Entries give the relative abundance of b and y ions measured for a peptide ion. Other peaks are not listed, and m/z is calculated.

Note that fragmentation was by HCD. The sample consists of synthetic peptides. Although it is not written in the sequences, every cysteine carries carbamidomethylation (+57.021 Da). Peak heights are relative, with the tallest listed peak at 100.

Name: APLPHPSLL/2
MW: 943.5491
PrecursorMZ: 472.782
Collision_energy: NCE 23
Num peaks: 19
132.1019 14 y1
169.0972 30 b2
245.1860 9 y2
282.1812 18 b3
332.2180 1 y3
350.6925 9 b7^2+
379.2340 1 b4
388.7369 7 y7^2+
407.2345 19 b8^2+
429.2708 39 y4
437.2633 100 y8^2+
516.2929 24 b5
566.3297 5 y5
613.3456 1 b6
663.3824 66 y6
700.3777 9 b7
776.4665 39 y7
813.4617 20 b8
873.5193 12 y8

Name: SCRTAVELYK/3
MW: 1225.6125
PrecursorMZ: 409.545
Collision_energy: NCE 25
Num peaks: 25
147.1128 42 y1
202.5892 3 b3^2+
212.1337 2 y3^2+
248.0699 3 b2
253.1130 12 b4^2+
276.6550 1 y4^2+
288.6316 25 b5^2+
310.1761 49 y2
326.1892 15 y5^2+
338.1658 5 b6^2+
402.6871 6 b7^2+
404.1711 7 b3
412.2316 1 y7^2+
423.2602 42 y3
490.2822 33 y8^2+
505.2188 15 b4
552.3028 100 y4
570.2975 53 y9^2+
576.2559 99 b5
651.3712 43 y5
675.3243 21 b6
722.4083 6 y6
804.3669 11 b7
823.4560 2 y7
917.4509 4 b8

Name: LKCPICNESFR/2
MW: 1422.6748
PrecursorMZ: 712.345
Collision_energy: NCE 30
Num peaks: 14
175.1190 5 y1
242.1863 23 b2
322.1874 1 y2
402.2169 39 b3
409.2194 4 y3
511.7398 11 y8^2+
538.2620 2 y4
591.7552 39 y9^2+
652.3049 5 y5
655.8026 12 y10^2+
812.3356 15 y6
925.4196 5 y7
1022.4724 100 y8
1182.5031 54 y9

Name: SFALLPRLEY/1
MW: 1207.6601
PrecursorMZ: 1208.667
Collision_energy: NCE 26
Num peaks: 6
419.2289 15 b4
532.3130 13 b5
677.3617 32 y5
785.4669 31 b7
898.5509 19 b8
1027.5935 100 b9

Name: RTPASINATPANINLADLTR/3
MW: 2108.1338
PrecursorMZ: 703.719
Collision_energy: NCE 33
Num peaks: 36
175.1190 13 y1
258.1561 6 b2
276.1666 7 y2
355.2088 9 b3
370.7061 3 b7^2+
389.2507 35 y3
406.2247 6 b8^2+
426.2459 2 b4
456.7485 43 b9^2+
458.2665 1 y8^2+
504.2776 22 y4
505.2749 11 b10^2+
513.2780 2 b5
540.7935 2 b11^2+
575.3148 60 y5
597.8149 5 b12^2+
599.3329 47 y11^2+
626.3621 5 b6
654.3569 14 b13^2+
688.3988 36 y6
740.4050 4 b7
767.9205 2 b15^2+
802.4418 100 y7
803.4390 37 b16^2+
811.4421 6 b8
842.4548 21 y16^2+
912.4897 86 b9
915.5258 27 y8
926.4998 3 y18^2+
1009.5425 2 b10
1029.5687 35 y9
1080.5796 9 b11
1100.6058 18 y10
1194.6226 13 b12
1197.6586 75 y11
1307.7067 2 b13

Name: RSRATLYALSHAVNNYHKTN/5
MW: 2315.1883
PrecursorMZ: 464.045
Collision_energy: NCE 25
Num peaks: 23
133.0608 27 y1
250.1348 7 y4^2+
331.6665 4 y5^2+
343.2088 5 b6^2+
362.2034 7 y3
399.8635 16 y10^3+
419.5668 28 b11^3+
424.7405 16 b7^2+
428.8742 7 y11^3+
443.2458 33 b12^3+
460.2591 100 b8^2+
476.2686 19 b13^3+
495.2436 5 y8^2+
499.2623 22 y4
514.2830 44 b14^3+
516.8011 49 b9^2+
530.7621 21 y9^2+
552.2972 78 b15^3+
560.3171 60 b10^2+
572.3263 6 b5
599.2916 15 y10^2+
606.6517 8 b16^3+
628.8466 11 b11^2+

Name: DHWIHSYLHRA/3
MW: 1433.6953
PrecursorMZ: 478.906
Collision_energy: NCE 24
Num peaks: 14
253.0931 73 b2
345.1613 43 b5^2+
373.7008 32 y6^2+
383.2150 37 y3
388.6774 25 b6^2+
439.1725 12 b3
442.2303 34 y7^2+
496.2990 52 y4
498.7723 23 y8^2+
552.2565 14 b4
591.8120 100 y9^2+
659.3624 29 y5
660.3414 38 y10^2+
746.3944 46 y6

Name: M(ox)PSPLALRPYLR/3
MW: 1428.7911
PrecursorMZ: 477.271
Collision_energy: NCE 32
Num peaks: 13
175.1190 18 y1
245.0954 17 b2
274.6632 3 y4^2+
332.1275 3 b3
352.7137 6 y5^2+
409.2558 21 y6^2+
444.7743 59 y7^2+
451.2664 2 y3
501.3164 25 y8^2+
548.3191 25 y4
549.8428 100 y9^2+
593.3588 61 y10^2+
641.8851 95 y11^2+

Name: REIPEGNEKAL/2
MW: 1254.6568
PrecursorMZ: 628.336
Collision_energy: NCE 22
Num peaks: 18
132.1019 1 y1
203.1390 7 y2
286.1510 2 b2
331.2340 6 y3
399.2350 24 b3
460.2766 1 y4
463.2223 1 b8^2+
496.2878 1 b4
527.2698 15 b9^2+
562.7884 100 b10^2+
574.3195 1 y5
625.3304 10 b5
631.3409 5 y6
682.3519 2 b6
796.3948 6 b7
857.4363 8 y8
925.4374 25 b8
1053.5323 8 b9

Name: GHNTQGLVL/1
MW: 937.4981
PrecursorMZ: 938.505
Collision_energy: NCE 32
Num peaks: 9
195.0876 90 b2
231.1703 2 y2
309.1306 63 b3
410.1783 51 b4
529.3344 4 y5
538.2368 40 b5
595.2583 49 b6
708.3423 100 b7
807.4108 60 b8

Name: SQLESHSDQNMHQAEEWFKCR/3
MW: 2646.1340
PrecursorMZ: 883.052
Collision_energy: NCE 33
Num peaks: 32
175.1190 12 y1
216.0979 100 b2
329.1819 31 b3
335.1496 13 y2
458.2245 5 b4
463.2446 16 y3
563.7416 5 b10^2+
610.3130 15 y4
682.3155 4 b6
695.8197 18 y10^2+
697.7913 16 b12^2+
761.3399 4 y11^2+
761.8206 19 b13^2+
769.3475 4 b7
796.3923 24 y5
861.8605 4 b15^2+
882.3907 4 y13^2+
884.3745 11 b8
925.4349 20 y6
939.9042 10 y14^2+
983.4202 39 y15^2+
1051.9496 24 y16^2+
1054.4774 25 y7
1095.4656 30 y17^2+
1125.5146 53 y8
1126.4760 37 b10
1159.9869 21 y18^2+
1216.5289 19 y19^2+
1253.5731 34 y9
1257.5165 14 b11
1390.6321 14 y10
1394.5753 4 b12